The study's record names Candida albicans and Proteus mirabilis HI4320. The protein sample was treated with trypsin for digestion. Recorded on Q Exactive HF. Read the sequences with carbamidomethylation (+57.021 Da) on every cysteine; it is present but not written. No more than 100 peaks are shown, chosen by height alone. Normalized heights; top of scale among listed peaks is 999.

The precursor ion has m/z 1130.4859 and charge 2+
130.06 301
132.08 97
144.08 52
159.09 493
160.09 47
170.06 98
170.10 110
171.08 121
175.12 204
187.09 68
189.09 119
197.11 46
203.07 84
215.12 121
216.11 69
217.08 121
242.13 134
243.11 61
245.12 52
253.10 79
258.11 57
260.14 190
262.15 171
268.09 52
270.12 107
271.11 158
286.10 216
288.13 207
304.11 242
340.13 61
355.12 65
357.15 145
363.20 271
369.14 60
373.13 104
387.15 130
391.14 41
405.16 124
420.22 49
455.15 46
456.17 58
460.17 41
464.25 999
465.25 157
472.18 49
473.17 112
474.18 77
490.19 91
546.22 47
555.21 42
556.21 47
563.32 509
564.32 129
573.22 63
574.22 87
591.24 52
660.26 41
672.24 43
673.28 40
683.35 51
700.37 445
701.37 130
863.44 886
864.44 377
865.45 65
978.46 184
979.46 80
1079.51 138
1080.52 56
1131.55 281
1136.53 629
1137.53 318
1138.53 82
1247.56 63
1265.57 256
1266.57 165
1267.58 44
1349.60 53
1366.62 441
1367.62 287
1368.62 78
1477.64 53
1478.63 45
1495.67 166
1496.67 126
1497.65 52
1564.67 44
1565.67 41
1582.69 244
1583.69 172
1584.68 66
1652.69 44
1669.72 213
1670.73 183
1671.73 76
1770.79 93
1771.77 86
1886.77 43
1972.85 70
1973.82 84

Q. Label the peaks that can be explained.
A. 159.09 -> Imm-W | 160.09 -> Imm-W M+1 | 171.08 -> int. TS-H2O | 175.12 -> y1 | 189.09 -> int. TS | 203.07 -> int. SD | 217.08 -> int. DT | 245.12 -> y2-NH3 | 260.14 -> a2 | 262.15 -> y2 | 270.12 -> b2-H2O | 286.10 -> int. TSD-H2O | 288.13 -> b2 | 304.11 -> int. TSD | 357.15 -> b3-H2O | 363.20 -> y3 | 391.14 -> int. SDTS | 405.16 -> int. TSDT | 464.25 -> y4 | 465.25 -> y4 M+1 | 472.18 -> b4-H2O | 490.19 -> b4 | 563.32 -> y5 | 564.32 -> y5 M+1 | 573.22 -> b5-H2O | 591.24 -> b5 | 660.26 -> b6-H2O | 683.35 -> y6-NH3 | 700.37 -> y6 | 701.37 -> y6 M+1 | 863.44 -> y7 | 864.44 -> y7 M+1 | 978.46 -> y8 | 979.46 -> y8 M+1 | 1079.51 -> y9 | 1080.52 -> y9 M+1 | 1136.53 -> y10 | 1137.53 -> y10 M+1 | 1138.53 -> y10 M+2 | 1247.56 -> y11-H2O | 1265.57 -> y11 | 1266.57 -> y11 M+1 | 1267.58 -> y11 M+2 | 1349.60 -> y12-NH3 | 1366.62 -> y12 | 1367.62 -> y12 M+1 | 1368.62 -> y12 M+2 | 1495.67 -> y13 | 1496.67 -> y13 M+1 | 1564.67 -> y14-H2O | 1565.67 -> y14-H2O M+1 | 1582.69 -> y14 | 1583.69 -> y14 M+1 | 1652.69 -> y15-NH3 | 1669.72 -> y15 | 1670.73 -> y15 M+1 | 1671.73 -> y15 M+2

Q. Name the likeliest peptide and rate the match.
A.
#1 WTSDTSSETEGTDYHVTTSR (99%)

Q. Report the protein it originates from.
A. Translation initiation factor IF-2 (infB, B4F2B9, Proteus mirabilis), residues 240 to 259.

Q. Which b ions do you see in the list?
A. b2, b4 and b5.

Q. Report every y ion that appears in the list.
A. y1, y2, y3, y4, y5, y6, y7, y8, y9, y10, y11, y12, y13, y14 and y15.

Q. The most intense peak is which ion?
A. The peak at m/z 464.25 is y4: the last 4 residues (TTSR), charge 1+.